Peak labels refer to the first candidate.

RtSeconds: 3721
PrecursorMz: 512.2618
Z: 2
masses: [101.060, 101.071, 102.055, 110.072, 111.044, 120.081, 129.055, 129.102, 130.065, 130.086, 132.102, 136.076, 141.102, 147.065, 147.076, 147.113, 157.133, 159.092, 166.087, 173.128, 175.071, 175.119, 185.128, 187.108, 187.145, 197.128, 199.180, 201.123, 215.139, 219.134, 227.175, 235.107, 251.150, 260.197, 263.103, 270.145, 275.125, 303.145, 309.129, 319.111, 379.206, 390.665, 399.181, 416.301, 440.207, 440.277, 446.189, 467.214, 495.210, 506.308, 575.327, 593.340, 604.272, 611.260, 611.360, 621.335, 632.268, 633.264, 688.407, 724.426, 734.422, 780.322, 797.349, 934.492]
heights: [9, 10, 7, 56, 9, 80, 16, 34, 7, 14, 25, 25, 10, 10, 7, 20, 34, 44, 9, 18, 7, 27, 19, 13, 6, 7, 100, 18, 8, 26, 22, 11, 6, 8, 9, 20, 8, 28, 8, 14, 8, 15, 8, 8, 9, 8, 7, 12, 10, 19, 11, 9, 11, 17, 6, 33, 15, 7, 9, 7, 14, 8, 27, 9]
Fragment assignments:
y1 +F	166.087
y2 +H	303.145
y3 +H	440.207
y6 +WGN	797.349
y6^2	399.181
b2 +IL	227.175
y6-NH3	780.322
y6-NH3^2	390.665
a2	199.180
internal GNH	309.129
internal GNHH	446.189
internal WGNH	495.210
H immonium	110.072
F immonium	120.081
W immonium	159.092
Top candidate: ILWGNHHF
Confidence: 70%
Alternatives: another sequence or form (confidence 30%)

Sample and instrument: Species sampled: Drosophila melanogaster. The proteins were cleaved with trypsin. MS2 spectra: HCD, acquired on Q Exactive.